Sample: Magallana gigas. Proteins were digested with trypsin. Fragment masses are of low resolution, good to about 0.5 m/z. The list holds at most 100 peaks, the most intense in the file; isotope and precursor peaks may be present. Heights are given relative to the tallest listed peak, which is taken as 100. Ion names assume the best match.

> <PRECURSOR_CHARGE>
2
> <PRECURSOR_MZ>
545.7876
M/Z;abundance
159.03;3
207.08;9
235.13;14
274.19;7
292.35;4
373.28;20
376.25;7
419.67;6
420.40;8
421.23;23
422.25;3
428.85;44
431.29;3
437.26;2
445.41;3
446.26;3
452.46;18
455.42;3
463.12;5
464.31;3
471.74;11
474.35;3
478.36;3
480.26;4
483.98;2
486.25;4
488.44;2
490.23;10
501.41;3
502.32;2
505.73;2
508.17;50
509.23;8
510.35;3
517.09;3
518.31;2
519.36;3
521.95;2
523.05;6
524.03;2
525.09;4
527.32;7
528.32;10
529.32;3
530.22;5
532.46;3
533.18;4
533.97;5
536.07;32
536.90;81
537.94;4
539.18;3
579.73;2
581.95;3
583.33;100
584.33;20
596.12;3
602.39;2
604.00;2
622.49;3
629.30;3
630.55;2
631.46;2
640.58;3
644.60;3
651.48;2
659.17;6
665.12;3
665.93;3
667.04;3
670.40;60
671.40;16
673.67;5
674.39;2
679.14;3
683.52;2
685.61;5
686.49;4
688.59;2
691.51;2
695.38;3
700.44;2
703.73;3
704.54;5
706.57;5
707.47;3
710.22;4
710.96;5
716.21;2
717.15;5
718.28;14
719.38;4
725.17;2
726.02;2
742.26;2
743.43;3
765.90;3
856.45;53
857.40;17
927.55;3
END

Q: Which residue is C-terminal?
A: Arginine (R)

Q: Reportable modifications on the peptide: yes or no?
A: No modification to report.

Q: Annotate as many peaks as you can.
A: 159.03 -> immonium W, 207.08 -> a(2), 235.13 -> b(2), 373.28 -> y(3), 421.23 -> b(3), 422.25 -> b(3) isotope, 428.85 -> y(7)++, 486.25 -> y(4), 490.23 -> b(4)-H2O, 508.17 -> b(4), 509.23 -> b(4) isotope, 536.90 -> p-H2O++, 583.33 -> y(5), 584.33 -> y(5) isotope, 670.40 -> y(6), 671.40 -> y(6) isotope, 700.44 -> b(6)-H2O, 718.28 -> b(6), 719.38 -> b(6) isotope, 856.45 -> y(7), 857.40 -> y(7) isotope, 927.55 -> y(8)

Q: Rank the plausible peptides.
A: YAWSPLPTR
How sure: very strong, 99%
Other candidates: n/a

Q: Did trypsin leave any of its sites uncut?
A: No, none.

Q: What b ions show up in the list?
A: b2, b3, b4 and b6.